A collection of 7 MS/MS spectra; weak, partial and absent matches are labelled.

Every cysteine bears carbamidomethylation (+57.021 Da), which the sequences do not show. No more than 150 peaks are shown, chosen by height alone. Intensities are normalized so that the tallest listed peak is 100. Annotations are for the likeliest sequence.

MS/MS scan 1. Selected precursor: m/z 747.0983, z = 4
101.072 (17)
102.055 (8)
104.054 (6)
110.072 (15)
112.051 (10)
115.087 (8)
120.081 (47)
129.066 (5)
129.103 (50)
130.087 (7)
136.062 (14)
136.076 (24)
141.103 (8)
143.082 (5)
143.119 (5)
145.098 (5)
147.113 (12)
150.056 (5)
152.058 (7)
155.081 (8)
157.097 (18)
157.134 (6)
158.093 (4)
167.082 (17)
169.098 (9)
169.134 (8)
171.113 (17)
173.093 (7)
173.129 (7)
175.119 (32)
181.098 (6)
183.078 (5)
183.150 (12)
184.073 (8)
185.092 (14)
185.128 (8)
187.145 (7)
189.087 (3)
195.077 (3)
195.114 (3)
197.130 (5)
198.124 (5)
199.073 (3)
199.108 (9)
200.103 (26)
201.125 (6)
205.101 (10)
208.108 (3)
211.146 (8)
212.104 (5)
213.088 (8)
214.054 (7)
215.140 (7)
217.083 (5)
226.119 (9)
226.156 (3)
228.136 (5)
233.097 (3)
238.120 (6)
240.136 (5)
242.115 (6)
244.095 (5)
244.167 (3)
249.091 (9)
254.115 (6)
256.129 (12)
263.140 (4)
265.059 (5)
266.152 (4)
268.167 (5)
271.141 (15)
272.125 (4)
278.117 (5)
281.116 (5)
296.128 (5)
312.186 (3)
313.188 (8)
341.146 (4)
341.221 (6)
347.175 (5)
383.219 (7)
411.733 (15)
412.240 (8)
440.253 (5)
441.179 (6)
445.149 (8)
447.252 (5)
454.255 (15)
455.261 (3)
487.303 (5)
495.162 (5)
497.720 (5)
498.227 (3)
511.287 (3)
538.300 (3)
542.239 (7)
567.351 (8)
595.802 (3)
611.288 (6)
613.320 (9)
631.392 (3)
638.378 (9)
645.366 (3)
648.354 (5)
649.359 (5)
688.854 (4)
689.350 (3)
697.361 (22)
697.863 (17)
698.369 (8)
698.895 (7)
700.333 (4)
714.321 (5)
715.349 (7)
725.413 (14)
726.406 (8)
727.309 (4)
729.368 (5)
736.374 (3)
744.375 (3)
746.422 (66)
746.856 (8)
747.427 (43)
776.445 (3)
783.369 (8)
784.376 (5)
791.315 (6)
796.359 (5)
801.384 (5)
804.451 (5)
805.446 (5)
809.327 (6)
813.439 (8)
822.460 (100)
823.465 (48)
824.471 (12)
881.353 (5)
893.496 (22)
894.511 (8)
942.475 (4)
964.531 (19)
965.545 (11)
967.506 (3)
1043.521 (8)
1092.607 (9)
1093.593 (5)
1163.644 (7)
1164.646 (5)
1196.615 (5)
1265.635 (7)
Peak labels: nothing assigned
Possible identities: no confident match

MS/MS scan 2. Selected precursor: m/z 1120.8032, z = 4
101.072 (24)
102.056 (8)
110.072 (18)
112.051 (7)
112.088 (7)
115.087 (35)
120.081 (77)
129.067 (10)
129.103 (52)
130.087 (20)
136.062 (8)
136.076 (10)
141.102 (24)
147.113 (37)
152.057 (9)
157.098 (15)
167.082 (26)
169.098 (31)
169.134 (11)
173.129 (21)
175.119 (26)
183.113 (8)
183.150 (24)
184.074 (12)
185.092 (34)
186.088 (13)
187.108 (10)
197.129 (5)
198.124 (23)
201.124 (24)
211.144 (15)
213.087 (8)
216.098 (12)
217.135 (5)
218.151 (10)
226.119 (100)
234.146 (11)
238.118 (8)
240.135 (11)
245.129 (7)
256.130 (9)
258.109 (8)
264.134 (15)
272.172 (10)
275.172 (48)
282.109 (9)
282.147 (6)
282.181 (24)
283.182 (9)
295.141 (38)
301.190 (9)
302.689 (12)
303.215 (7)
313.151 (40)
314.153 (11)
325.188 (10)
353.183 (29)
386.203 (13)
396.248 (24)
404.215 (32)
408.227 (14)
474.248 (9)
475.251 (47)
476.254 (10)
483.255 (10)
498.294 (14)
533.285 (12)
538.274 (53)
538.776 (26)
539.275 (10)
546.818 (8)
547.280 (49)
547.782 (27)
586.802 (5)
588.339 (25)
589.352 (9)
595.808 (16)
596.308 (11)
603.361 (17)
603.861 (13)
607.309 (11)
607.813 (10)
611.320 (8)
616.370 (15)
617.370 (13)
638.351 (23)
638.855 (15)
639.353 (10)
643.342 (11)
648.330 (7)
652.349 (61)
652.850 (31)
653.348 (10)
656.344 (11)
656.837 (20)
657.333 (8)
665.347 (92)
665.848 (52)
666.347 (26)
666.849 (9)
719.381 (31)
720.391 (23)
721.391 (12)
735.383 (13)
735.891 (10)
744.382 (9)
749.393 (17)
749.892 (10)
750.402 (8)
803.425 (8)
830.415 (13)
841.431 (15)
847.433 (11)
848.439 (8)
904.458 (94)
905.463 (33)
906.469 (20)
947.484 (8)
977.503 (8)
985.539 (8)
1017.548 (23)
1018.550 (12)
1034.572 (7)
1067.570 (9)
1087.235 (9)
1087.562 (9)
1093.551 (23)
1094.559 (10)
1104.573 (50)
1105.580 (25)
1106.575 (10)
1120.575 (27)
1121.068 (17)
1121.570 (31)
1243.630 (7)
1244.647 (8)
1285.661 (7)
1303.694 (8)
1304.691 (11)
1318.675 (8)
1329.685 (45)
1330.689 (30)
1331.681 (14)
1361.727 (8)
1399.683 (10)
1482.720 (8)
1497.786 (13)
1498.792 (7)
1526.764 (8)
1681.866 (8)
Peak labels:
m/z 147.113: y(1)
m/z 218.151: y(2)
m/z 275.172: y(3)
m/z 404.215: y(4)
m/z 475.251: y(5)
m/z 588.339: y(6)
m/z 719.381: y(7)
m/z 847.433: y(8)
m/z 904.458: y(9)
m/z 1017.548: y(10)
m/z 1104.573: y(11)
m/z 1329.685: y(13)
m/z 665.347: y(13)++
m/z 1497.786: y(15)
m/z 749.393: y(15)++
m/z 1681.866: y(17)
m/z 841.431: y(17)++
m/z 607.309: b(4)
m/z 483.255: b(8)++
m/z 1093.551: b(9)
m/z 547.280: b(9)++
m/z 595.808: b(10)++
m/z 1303.694: b(11)
m/z 652.349: b(11)++
m/z 1399.683: b(25)++
m/z 129.103: y(1)-H2O
m/z 130.087: y(1)-NH3
m/z 201.124: y(2)-NH3
m/z 386.203: y(4)-H2O
m/z 830.415: y(8)-NH3
m/z 656.344: y(13)-H2O++
m/z 656.837: y(13)-NH3++
m/z 396.248: b(3)-H3PO4
m/z 803.425: b(6)-H2O
m/z 947.484: b(8)-H2O
m/z 474.248: b(8)-H2O++
m/z 498.294: b(9)-H3PO4++
m/z 538.274: b(9)-H2O++
m/z 546.818: b(10)-H3PO4++
m/z 586.802: b(10)-H2O++
m/z 603.361: b(11)-H3PO4++
m/z 643.342: b(11)-H2O++
m/z 735.383: b(13)-H2O++
m/z 1067.570: b(20)-H3PO4++
m/z 1243.630: b(23)-H2O++
m/z 1482.720: b(27)-H2O++
m/z 1526.764: b(29)-H3PO4++
m/z 129.067: int. GA
m/z 141.102: int. PA-CO
m/z 157.098: int. PS-CO
m/z 167.082: int. PS-H2O
m/z 169.098: int. PA
m/z 183.150: int. PL-CO
m/z 185.092: int. PS
m/z 186.088: int. NA
m/z 198.124: int. QP-CO
m/z 211.144: int. PL
m/z 216.098: int. SQ
m/z 217.135: int. FP-CO
m/z 226.119: int. QP
m/z 238.118: int. SPA-H2O
m/z 245.129: int. FP
m/z 256.130: int. SPA
m/z 258.109: int. AEG
m/z 264.134: int. PSP-H2O
m/z 282.147: int. PSP
m/z 295.141: int. SQP-H2O
m/z 313.151: int. SQP
m/z 325.188: int. PLN
m/z 353.183: int. PSPA
m/z 611.320: int. PQSLGQ
m/z 101.072: Q immonium
m/z 102.056: E immonium
m/z 112.088: R-NH3 immonium
m/z 120.081: F immonium
m/z 314.153: int. SQP isotope
m/z 476.254: y(5) isotope
m/z 538.776: b(9)-H2O++ isotope
m/z 539.275: b(9)-H2O++ 2nd isotope
m/z 547.782: b(9)++ isotope
m/z 589.352: y(6) isotope
m/z 596.308: b(10)++ isotope
m/z 603.861: b(11)-H3PO4++ isotope
m/z 652.850: b(11)++ isotope
m/z 653.348: b(11)++ 2nd isotope
m/z 657.333: y(13)-NH3++ isotope
m/z 665.848: y(13)++ isotope
m/z 666.347: y(13)++ 2nd isotope
m/z 666.849: y(13)++ 3rd isotope
m/z 720.391: y(7) isotope
m/z 721.391: y(7) 2nd isotope
m/z 735.891: b(13)-H2O++ isotope
m/z 749.892: y(15)++ isotope
m/z 750.402: y(15)++ 2nd isotope
m/z 848.439: y(8) isotope
m/z 905.463: y(9) isotope
m/z 906.469: y(9) 2nd isotope
m/z 1018.550: y(10) isotope
m/z 1094.559: b(9) isotope
m/z 1105.580: y(11) isotope
m/z 1106.575: y(11) 2nd isotope
m/z 1304.691: b(11) isotope
m/z 1330.689: y(13) isotope
m/z 1331.681: y(13) 2nd isotope
m/z 1498.792: y(15) isotope
Possible identities:
1. RRT[+79.9663]LITGSQPLPSPLNASFN[+0.9840]QGSM[+15.9949]FPSPAPQSLGQMLAEGAK selected as M+1 - low, 45%
2. RRT[+79.9663]LITGSQPLPSPLN[+0.9840]ASFNQGSM[+15.9949]FPSPAPQSLGQMLAEGAK selected as M+1 - very low, 30%
3. RRT[+79.9663]LITGSQPLPSPLNASFNQGSM[+15.9949]FPSPAPQSLGQMLAEGAK selected as M+2 - very low, 5%
4. anything else - very low, 20%

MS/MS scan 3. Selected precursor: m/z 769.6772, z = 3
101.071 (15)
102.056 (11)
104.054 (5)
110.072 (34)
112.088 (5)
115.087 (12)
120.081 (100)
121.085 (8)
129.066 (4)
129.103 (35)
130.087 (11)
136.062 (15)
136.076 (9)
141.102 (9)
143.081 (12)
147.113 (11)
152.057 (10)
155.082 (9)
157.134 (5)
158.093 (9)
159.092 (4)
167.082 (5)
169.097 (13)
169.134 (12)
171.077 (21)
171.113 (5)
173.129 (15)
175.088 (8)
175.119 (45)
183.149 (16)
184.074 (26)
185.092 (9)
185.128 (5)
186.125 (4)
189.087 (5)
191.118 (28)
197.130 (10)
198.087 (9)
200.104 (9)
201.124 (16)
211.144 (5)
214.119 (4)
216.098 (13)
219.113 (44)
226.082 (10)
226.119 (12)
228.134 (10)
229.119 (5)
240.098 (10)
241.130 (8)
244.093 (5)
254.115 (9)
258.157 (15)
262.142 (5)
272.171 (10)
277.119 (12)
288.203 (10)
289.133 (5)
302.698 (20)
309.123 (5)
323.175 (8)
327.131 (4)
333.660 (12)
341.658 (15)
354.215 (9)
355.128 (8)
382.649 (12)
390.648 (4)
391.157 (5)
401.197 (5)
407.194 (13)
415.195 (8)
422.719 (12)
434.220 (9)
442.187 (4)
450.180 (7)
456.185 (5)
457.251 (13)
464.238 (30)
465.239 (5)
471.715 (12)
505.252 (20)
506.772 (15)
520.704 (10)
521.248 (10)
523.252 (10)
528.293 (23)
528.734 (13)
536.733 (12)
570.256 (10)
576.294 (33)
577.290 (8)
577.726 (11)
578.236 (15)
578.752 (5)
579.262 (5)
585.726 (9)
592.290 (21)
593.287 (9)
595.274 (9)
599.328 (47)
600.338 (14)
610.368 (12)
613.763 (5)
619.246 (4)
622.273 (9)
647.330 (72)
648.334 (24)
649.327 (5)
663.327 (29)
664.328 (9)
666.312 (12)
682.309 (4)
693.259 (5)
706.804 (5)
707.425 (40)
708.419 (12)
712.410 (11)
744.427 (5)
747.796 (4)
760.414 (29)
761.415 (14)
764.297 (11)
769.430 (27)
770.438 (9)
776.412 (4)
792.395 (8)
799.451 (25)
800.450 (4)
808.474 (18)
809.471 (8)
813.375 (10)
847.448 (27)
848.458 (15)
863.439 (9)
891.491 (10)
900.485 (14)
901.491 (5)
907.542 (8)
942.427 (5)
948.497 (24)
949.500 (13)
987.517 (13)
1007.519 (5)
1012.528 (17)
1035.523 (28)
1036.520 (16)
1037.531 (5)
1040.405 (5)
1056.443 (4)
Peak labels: nothing assigned
Possible identities: unknown

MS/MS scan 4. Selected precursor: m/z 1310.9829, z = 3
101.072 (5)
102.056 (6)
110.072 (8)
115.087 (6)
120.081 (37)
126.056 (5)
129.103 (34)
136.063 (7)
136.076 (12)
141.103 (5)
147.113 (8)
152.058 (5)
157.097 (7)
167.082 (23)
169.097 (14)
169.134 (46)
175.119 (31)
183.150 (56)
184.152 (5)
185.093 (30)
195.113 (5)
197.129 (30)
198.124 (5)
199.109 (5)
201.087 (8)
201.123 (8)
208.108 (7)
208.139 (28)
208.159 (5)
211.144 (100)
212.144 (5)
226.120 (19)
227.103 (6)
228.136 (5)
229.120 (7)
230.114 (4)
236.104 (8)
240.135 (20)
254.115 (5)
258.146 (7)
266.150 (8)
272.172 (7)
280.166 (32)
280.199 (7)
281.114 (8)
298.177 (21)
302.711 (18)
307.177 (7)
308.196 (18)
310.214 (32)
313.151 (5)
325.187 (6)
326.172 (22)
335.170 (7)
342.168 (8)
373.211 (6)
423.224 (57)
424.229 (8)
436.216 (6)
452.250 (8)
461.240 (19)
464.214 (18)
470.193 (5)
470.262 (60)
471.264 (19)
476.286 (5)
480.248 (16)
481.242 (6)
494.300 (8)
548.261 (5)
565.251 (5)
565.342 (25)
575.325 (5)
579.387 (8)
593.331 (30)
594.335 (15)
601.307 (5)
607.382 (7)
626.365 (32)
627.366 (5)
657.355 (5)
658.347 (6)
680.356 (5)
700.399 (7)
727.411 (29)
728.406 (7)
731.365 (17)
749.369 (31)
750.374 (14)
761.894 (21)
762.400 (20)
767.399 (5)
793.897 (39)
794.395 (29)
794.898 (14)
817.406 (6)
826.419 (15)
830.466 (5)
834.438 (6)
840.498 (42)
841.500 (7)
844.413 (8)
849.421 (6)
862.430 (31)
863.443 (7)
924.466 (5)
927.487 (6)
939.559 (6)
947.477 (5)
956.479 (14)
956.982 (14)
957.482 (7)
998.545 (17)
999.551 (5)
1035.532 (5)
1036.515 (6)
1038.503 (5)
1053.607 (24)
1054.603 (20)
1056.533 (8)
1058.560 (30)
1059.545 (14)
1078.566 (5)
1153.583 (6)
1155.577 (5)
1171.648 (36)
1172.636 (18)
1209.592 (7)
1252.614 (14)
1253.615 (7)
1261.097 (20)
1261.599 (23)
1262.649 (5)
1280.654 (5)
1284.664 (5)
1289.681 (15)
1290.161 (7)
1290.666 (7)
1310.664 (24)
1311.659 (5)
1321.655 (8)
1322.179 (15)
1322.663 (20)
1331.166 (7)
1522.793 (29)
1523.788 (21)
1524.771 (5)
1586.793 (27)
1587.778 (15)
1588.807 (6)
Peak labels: nothing assigned
Possible identities: no confident match

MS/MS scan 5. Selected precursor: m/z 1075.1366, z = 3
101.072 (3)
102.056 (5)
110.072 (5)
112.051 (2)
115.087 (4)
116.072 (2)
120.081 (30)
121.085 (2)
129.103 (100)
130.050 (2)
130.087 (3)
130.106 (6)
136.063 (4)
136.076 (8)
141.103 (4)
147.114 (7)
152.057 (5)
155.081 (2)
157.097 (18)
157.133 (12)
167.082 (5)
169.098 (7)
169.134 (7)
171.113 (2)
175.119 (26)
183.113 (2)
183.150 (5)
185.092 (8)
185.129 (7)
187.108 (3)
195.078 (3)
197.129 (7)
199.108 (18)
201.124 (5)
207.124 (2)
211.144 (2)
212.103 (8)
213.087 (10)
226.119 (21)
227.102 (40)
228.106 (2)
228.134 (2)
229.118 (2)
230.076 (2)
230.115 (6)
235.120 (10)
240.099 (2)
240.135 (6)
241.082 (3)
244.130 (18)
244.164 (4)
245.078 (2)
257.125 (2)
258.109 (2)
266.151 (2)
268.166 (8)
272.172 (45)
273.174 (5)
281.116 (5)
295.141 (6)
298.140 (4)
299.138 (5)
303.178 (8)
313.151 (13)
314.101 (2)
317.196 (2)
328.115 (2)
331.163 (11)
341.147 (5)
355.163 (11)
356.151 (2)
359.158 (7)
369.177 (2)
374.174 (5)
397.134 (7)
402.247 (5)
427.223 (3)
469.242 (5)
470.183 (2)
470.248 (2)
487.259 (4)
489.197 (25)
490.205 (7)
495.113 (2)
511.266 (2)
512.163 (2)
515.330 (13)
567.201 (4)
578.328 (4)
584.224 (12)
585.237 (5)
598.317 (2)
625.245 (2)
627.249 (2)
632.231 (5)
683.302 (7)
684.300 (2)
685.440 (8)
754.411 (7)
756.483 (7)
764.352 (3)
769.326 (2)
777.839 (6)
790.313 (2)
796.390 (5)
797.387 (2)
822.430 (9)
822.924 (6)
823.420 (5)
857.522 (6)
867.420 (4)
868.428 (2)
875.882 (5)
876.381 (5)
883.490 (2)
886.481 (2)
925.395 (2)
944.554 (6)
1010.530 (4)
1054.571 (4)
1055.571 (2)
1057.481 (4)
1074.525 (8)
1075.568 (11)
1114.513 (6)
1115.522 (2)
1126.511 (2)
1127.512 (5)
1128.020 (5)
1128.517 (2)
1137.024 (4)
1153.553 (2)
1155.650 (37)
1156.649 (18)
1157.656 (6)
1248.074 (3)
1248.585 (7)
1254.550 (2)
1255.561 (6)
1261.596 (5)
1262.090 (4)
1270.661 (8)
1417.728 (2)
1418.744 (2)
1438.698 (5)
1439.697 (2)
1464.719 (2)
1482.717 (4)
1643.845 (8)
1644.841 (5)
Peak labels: nothing assigned
Possible identities: no reliable match

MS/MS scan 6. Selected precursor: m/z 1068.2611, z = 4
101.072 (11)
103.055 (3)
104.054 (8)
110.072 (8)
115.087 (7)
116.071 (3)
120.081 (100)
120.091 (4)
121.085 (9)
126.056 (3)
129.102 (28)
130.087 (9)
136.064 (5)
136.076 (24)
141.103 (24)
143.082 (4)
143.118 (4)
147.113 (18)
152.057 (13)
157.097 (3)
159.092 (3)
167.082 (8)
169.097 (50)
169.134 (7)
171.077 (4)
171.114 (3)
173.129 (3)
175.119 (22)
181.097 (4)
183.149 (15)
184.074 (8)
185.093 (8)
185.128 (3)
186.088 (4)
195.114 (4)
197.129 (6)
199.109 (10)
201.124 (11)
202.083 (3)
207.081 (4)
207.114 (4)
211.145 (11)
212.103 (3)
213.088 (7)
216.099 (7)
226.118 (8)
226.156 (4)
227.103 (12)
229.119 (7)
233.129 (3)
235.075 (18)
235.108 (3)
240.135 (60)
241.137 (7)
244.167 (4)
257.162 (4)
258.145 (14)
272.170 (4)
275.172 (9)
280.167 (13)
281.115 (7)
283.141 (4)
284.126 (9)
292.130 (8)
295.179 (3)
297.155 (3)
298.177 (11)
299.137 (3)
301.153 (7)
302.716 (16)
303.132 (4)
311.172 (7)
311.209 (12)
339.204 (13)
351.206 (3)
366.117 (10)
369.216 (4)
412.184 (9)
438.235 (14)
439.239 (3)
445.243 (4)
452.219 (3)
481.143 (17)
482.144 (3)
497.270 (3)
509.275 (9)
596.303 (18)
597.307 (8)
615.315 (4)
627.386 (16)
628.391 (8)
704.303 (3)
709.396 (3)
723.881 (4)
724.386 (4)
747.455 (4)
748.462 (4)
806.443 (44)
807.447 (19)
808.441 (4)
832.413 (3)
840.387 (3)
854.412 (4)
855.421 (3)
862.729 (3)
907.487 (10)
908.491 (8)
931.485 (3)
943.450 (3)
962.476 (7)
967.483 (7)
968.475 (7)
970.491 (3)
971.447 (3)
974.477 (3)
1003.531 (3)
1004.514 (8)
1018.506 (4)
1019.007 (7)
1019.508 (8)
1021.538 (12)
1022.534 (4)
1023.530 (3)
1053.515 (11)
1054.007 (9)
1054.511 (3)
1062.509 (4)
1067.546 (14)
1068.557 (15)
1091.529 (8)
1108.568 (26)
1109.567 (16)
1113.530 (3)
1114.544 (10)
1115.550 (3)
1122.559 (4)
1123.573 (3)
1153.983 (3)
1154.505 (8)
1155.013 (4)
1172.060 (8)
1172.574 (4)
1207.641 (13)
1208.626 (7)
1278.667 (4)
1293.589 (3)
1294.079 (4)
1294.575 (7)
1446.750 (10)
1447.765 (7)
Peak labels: nothing assigned
Possible identities: no confident match

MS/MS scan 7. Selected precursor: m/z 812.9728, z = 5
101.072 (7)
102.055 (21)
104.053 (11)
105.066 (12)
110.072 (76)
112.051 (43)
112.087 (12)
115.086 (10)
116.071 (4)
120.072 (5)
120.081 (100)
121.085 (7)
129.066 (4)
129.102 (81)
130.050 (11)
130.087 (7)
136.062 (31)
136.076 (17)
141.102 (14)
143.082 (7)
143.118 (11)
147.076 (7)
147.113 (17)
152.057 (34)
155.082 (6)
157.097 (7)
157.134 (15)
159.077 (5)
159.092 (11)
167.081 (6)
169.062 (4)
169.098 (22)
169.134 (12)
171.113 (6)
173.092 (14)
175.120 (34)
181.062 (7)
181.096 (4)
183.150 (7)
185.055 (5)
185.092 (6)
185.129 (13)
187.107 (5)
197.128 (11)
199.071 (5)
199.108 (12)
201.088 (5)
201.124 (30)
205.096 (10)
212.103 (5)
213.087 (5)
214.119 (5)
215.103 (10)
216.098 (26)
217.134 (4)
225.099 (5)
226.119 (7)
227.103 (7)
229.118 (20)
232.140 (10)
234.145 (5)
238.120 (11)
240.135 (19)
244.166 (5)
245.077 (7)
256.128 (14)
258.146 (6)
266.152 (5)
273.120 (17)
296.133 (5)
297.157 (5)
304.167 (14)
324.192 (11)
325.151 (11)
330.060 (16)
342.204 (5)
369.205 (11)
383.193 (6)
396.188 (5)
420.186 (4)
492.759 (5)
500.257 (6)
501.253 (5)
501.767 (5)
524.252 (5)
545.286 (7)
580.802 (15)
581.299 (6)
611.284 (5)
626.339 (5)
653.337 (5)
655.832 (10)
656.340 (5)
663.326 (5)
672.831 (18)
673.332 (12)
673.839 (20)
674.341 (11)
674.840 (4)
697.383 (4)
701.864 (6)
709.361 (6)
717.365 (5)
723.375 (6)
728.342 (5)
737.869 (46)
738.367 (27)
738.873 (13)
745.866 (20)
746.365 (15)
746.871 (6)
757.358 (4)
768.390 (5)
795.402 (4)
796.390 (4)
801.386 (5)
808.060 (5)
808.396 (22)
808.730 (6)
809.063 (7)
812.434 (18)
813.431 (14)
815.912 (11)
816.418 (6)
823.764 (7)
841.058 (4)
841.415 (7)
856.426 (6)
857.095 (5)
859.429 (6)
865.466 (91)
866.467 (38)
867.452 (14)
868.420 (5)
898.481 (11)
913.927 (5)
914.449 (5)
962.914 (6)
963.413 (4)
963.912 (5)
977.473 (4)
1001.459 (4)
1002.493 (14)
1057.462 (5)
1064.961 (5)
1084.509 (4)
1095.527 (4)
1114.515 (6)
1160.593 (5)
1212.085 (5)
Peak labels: nothing assigned
Possible identities: no confident match

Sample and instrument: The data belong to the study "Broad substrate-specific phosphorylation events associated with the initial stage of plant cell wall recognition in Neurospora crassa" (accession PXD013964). The biological material was derived from Neurospora crassa. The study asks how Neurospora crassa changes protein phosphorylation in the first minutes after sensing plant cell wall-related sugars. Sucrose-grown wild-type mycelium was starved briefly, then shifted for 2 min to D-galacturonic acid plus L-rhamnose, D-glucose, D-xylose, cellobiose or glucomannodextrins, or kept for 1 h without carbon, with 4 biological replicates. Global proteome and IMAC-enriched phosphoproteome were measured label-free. The mass spectrometer used for acquisition was Q Exactive.